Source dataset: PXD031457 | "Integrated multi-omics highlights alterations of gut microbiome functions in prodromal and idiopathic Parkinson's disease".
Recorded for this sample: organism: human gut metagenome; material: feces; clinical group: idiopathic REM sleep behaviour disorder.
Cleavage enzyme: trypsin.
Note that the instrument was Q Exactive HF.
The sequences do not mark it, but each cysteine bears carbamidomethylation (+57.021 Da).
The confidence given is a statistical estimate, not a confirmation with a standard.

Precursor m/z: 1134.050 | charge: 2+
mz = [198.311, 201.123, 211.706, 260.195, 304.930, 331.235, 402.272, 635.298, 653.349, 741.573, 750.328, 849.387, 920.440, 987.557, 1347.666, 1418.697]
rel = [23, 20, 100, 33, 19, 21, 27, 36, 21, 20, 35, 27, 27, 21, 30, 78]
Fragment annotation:
ion	m/z
y14	1418.697
b5	635.298
b6	750.328
y2	260.195
y13	1347.666
y4	402.272
b7	849.387
b8	920.440
y3	331.235
Ranking:
1) KYDLDDVAGTSDIDDELAALK | 90%
Formula: C97H155N23O39; Matched intensity: 59%; Observed mass: 2266.085 Da